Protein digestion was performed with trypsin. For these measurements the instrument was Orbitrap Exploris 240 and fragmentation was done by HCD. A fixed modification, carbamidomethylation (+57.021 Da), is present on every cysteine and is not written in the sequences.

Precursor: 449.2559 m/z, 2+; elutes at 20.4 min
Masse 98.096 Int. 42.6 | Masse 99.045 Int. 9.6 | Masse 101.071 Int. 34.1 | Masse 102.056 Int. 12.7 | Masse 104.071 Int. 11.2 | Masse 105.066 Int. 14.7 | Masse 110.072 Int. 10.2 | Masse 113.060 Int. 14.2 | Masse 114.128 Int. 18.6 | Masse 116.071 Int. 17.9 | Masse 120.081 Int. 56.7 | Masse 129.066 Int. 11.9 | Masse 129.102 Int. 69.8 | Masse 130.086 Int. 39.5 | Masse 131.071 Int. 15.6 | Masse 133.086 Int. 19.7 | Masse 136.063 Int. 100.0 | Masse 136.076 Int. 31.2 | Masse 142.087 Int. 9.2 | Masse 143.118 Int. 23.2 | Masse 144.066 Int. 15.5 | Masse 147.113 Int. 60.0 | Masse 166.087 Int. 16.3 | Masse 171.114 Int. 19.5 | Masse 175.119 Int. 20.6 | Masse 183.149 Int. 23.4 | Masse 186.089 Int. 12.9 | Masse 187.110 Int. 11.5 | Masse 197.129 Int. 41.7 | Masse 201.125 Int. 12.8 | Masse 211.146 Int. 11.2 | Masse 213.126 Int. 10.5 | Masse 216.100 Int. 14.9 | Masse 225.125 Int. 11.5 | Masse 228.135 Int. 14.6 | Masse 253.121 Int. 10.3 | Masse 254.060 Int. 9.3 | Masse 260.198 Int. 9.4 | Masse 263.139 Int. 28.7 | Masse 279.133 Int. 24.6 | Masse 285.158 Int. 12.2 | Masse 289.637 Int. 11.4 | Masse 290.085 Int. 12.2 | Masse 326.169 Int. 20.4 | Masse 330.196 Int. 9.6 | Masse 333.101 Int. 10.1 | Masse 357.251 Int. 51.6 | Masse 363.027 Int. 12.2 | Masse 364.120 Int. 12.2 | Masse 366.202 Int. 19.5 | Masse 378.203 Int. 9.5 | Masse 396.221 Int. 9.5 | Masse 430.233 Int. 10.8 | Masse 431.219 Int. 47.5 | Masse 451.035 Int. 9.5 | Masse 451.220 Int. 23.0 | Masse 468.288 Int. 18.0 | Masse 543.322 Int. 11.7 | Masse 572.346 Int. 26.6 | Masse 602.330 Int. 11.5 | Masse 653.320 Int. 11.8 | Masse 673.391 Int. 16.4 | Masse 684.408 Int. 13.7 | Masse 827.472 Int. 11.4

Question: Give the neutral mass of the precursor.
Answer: In daltons, 896.497, from (m/z − 1.00728) × 2.

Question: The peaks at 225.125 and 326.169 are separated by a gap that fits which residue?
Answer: Gap 101.044: threonine (T), residue mass 101.048.

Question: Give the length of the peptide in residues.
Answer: The peptide is 8 residues long.

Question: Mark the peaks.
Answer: y1-H2O at 129.102 | y1 at 147.113 | y3 at 357.251 | a2 at 197.129 | y1-NH3 at 130.086 | Q immonium at 101.071 | y5 at 572.346 | b3 at 326.169 | y4-NH3 at 468.288 | y6 at 673.391 | b2 at 225.125 | internal LTSQ at 430.233 | y2 at 260.198

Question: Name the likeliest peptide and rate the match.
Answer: (pyro)-QLTSQPIK
ID confidence: confident

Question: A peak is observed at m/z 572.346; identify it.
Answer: m/z 572.346 is due to y5, that is, the last 5 residues (SQPIK), charge 1+.